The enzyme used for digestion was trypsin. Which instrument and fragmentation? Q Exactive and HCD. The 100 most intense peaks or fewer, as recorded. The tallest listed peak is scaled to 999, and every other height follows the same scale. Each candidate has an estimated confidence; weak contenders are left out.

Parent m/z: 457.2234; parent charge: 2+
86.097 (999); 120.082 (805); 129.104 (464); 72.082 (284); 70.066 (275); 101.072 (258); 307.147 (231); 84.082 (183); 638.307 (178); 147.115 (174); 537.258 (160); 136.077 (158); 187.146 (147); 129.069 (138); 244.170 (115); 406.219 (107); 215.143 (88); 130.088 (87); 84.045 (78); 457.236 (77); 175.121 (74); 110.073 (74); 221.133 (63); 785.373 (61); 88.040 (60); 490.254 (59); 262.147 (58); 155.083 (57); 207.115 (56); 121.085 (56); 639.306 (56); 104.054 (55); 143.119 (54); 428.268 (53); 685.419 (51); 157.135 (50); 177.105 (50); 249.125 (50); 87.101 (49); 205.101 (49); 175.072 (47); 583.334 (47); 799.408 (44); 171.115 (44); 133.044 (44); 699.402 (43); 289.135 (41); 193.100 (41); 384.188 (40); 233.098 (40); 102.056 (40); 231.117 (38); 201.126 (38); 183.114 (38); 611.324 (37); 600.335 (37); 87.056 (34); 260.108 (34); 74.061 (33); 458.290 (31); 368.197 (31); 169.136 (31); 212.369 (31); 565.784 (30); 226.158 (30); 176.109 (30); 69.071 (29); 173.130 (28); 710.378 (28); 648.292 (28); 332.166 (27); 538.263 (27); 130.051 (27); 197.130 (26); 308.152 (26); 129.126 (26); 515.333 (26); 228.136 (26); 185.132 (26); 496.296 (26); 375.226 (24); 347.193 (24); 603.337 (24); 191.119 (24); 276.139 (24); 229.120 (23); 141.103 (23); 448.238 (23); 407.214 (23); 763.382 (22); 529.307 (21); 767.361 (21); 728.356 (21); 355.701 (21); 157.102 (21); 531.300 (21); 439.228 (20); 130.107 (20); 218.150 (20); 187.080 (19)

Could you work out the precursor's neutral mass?
912.432 Da. Working: subtract the proton mass 1.00728 from the m/z, then multiply by 2.

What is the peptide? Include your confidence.
#1 GAFTMVC[+57.0215]K (almost certain, 99%)

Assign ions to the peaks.
| m/z | ion |
|---|---|
| 147.115 | y1 |
| 307.147 | y2 |
| 406.219 | y3 |
| 537.258 | y4 |
| 638.307 | y5 |
| 785.373 | y6 |
| 129.069 | b2 |
| 276.139 | b3 |
| 129.104 | y1-H2O |
| 130.088 | y1-NH3 |
| 289.135 | y2-H2O |
| 767.361 | y6-H2O |
| 384.188 | y6-H2O++ |
| 101.072 | a2 |
| 332.166 | int(TMV) |
| 72.082 | imm. V |
| 74.061 | imm. T |
| 84.082 | imm. K-NH3 |
| 104.054 | imm. M |
| 120.082 | imm. F |
| 133.044 | imm. C(cam) |
| 121.085 | imm. F isotope |
| 308.152 | y2 isotope |
| 538.263 | y4 isotope |
| 639.306 | y5 isotope |

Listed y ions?
y1, y2, y3, y4, y5 and y6.

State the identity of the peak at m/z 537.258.
At m/z 537.258 the ion is y4, which denotes the last 4 residues (MVCK), charge 1+.

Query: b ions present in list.
b2 and b3.

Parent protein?
Aspartate aminotransferase, mitochondrial (GOT2, P00505), residues 289 to 296.